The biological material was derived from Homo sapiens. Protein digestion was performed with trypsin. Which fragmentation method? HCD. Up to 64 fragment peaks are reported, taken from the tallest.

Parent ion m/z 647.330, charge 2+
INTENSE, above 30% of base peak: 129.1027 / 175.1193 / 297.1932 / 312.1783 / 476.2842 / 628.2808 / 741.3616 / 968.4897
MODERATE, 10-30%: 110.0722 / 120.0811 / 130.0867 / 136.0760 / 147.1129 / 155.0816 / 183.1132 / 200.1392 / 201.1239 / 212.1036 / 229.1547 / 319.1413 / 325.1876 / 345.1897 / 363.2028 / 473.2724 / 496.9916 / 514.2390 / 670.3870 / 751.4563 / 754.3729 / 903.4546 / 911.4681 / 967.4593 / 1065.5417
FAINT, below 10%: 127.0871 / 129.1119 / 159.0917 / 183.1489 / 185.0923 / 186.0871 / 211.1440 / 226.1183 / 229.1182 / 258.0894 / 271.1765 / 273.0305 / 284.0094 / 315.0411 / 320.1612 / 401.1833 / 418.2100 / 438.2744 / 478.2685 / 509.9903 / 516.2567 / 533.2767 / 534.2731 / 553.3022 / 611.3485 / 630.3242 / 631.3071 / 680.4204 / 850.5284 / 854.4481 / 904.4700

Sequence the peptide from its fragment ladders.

Converting the precursor at m/z 647.330 (2+) to neutral mass gives 1292.645 Da.

The y series is read from the C-terminus and starts from water plus a proton (19.018):
y1 175.1193: +156.1015 = R
y2 312.1783: +137.0590 = H
y4 514.2390: +202.0607 = a gap that could be A + M, or D + S
y5 628.2808: +114.0418 = N
y6 741.3616: +113.0808 = L/I
y7 854.4481: +113.0865 = L/I
y8 911.4681: +57.0200 = G
y9 968.4897: +57.0216 = G
y10 1065.5417: +97.0520 = P
From the final y ion to the whole peptide (MH+): 228.11 = a gap that could be D + L/I, or E + V, or M + P

b series (read from the N-terminus; start 1.007, a proton):
b2 229.1182: +228.1109 = a gap that could be D + L/I, or E + V, or M + P
b? 553.3022: +324.1840 = an unread stretch

Combined: [228.1109 Da]PGGLLN[202.0607 Da]HR. These steps give only the mass of each gap. L is written for L/I.

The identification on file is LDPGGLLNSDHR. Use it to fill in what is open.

228.1109 Da is LD, whose residues add up to 228.111.
202.0607 Da is SD, whose residues add up to 202.059.
Whole peptide: calculated 1292.647 Da, measured 1292.645.

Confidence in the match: 0.99
Peaks accounted for: y_1 175.1193, y_2 312.1783, y_4 514.2390, y_5 628.2808, y_6 741.3616, y_7 854.4481, y_8 911.4681, y_9 968.4897, y_10 1065.5417, y_10^2 533.2767, b_2 229.1182, b_6 553.3022, a_2 201.1239, PGG internal 212.1036, PGGL internal 325.1876, PGGLL internal 438.2744, imm. H 110.0722, imm. R 129.1119